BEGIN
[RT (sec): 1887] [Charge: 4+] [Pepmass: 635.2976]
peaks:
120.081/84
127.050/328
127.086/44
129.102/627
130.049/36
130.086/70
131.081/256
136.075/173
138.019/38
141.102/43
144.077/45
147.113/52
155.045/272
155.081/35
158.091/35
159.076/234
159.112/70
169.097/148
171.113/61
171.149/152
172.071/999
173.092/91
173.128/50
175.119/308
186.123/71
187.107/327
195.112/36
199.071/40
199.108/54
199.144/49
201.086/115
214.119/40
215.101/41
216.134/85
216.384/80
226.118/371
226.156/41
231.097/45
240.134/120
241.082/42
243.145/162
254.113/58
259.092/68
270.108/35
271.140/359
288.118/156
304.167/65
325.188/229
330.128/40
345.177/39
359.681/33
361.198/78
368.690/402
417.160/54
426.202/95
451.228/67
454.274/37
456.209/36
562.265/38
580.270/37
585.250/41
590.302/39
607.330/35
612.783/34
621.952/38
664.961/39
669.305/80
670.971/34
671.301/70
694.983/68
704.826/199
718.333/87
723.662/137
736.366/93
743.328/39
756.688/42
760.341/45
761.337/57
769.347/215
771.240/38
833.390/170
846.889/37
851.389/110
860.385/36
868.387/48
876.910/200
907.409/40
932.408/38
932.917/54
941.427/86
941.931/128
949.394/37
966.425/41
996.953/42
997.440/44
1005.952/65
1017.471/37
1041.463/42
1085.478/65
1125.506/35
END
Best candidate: GNVVSAEESKEANKEDDERFER
Conf.: very strong, 99%
PTMs: none; Theoretical neutral mass: 2537.1630 Da; Measured neutral mass: 2537.161 Da; Residues the ladder does not order: G1-N2, N13-E15, F20-E21
Fragment assignments: 175.119 (y1); 451.228 (y3); 226.118 (y3++); 607.330 (y4); 736.366 (y5); 368.690 (y5++); 426.202 (y6++); 966.425 (y7); 669.305 (y10++); 704.826 (y11++); 769.347 (y12++); 833.390 (y13++); 876.910 (y14++); 941.427 (y15++); 1005.952 (y16++); 670.971 (y16+++); 1041.463 (y17++); 723.662 (y18+++); 756.688 (y19+++); 172.071 (b2); 271.140 (b3); 158.091 (y1-NH3); 590.302 (y4-NH3); 359.681 (y5-H2O++); 949.394 (y7-NH3); 760.341 (y12-H2O++); 932.917 (y15-NH3++); 996.953 (y16-H2O++); 997.440 (y16-NH3++); 1125.506 (y19-H2O++); 155.045 (b2-NH3); 254.113 (b3-NH3); 144.077 (a2); 243.145 (a3); 131.081 (SA-CO internal); 159.076 (SA internal); 159.112 (VS-CO internal); 169.097 (VS-H2O internal); 171.149 (VV-CO internal); 173.092 (AE-CO internal); 186.123 (NV-CO internal); 187.107 (VS internal); 199.144 (VV internal); 201.086 (AE internal); 214.119 (NV internal); 216.134 (SK internal); 231.097 (EE-CO internal); 241.082 (EE-H2O internal); 259.092 (EE internal); 270.108 (SAE-H2O internal); 288.118 (SAE internal); 330.128 (AEE internal); 345.177 (ESK internal); 417.160 (SAEE internal); 562.265 (ERFE internal); 120.081 (imm. F); 671.301 (y16+++ iso1); 941.931 (y15++ iso1)

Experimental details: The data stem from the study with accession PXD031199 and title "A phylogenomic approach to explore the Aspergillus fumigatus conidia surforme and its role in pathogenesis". Sample conditions: material: conidial surface peptides (trypsin shaving); medium: potato dextrose agar. Enzyme used for proteolysis: trypsin. Instrument used: Q Exactive HF.